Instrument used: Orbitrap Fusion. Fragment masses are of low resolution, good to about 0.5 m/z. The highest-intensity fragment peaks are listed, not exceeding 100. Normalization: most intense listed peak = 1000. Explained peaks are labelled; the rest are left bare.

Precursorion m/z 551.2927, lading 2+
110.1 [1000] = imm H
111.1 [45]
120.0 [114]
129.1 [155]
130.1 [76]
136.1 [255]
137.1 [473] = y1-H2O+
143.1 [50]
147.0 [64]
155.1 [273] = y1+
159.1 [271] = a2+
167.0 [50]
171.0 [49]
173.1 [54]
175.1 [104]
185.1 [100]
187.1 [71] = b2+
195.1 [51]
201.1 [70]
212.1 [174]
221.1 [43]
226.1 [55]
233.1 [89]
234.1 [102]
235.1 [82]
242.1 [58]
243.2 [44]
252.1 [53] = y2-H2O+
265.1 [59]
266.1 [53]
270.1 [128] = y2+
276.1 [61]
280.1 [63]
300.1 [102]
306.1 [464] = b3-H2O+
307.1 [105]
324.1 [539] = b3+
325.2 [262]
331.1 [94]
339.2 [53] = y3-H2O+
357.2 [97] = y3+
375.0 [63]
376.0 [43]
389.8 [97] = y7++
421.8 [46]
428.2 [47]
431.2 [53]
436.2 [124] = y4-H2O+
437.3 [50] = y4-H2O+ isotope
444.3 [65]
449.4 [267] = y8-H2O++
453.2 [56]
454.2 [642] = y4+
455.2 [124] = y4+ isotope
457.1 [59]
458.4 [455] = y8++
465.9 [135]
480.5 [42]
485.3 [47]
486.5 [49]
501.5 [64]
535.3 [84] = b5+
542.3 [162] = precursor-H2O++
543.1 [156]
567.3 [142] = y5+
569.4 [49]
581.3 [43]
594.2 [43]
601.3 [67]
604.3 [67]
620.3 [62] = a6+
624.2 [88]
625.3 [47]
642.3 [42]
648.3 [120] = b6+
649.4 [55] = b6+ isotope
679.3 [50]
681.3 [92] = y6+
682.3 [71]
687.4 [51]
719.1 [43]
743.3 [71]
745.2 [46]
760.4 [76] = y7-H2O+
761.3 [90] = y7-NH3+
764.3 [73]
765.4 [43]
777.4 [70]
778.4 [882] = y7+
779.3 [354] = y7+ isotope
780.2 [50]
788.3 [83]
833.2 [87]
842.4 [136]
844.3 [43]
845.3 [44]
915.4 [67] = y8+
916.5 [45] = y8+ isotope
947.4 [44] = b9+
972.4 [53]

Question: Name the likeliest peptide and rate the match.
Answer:
* SVHPNLPSDK(+8), 0.99

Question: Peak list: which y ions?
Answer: y1, y2, y3, y4, y5, y6, y7 and y8.

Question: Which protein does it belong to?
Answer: Sorbin and SH3 domain-containing protein 1 (SORBS1, Q9BX66), residues 136 to 145.